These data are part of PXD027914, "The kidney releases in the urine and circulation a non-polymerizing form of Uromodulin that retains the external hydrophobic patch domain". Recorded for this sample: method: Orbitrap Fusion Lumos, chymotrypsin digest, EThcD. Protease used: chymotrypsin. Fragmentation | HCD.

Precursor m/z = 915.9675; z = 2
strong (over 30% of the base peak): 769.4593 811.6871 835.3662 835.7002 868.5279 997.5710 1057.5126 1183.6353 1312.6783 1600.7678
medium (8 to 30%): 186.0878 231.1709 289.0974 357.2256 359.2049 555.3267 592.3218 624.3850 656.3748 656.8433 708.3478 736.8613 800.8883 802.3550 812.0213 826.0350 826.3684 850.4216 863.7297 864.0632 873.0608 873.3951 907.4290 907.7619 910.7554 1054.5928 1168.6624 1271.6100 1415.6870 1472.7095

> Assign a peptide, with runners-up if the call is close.
1. TTRPVTLVEGEECGQVL (0.99)

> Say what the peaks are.
186.0878 int GQ, 231.1709 y2, 289.0974 int CGQ, 359.2049 b3, 555.3267 b5, 592.3218 b11^2, 656.3748 b6, 656.8433 b12^2, 708.3478 b13^2, 736.8613 b14^2, 769.4593 b7, 800.8883 b15^2, 850.4216 b16^2, 868.5279 b8, 997.5710 b9, 1054.5928 b10, 1183.6353 b11, 1312.6783 b12, 1415.6870 b13, 1472.7095 b14, 1600.7678 b15

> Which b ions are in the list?
b3, b5, b6, b7, b8, b9, b10, b11, b12, b13, b14, b15 and b16.

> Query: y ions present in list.
y2.